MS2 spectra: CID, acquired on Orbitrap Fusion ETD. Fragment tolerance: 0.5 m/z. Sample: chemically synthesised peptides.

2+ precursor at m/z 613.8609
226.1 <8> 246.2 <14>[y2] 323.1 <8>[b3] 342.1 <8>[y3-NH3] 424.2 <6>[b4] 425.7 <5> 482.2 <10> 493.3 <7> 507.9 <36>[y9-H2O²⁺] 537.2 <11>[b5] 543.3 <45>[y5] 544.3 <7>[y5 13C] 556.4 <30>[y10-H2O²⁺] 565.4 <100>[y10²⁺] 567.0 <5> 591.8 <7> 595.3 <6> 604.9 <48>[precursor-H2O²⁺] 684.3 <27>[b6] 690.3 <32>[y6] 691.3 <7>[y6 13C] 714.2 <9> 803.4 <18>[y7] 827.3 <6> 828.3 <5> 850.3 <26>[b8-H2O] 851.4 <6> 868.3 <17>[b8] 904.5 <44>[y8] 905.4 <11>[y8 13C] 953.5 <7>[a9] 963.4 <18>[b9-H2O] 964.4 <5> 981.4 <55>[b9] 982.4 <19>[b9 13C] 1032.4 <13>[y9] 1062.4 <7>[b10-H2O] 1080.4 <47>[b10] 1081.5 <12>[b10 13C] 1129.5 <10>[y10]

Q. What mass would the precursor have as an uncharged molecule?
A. A neutral mass of 1225.707 Da follows from (m/z − 1.00728) × 2.

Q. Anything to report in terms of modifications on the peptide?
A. No modification to report.

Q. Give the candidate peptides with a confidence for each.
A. PPQTLFPSIVK - almost certain

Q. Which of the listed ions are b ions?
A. b3, b4, b5, b6, b8, b9 and b10.

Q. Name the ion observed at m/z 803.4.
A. m/z 803.4 is assigned as y7, that is, the last 7 residues (LFPSIVK), charge 1+.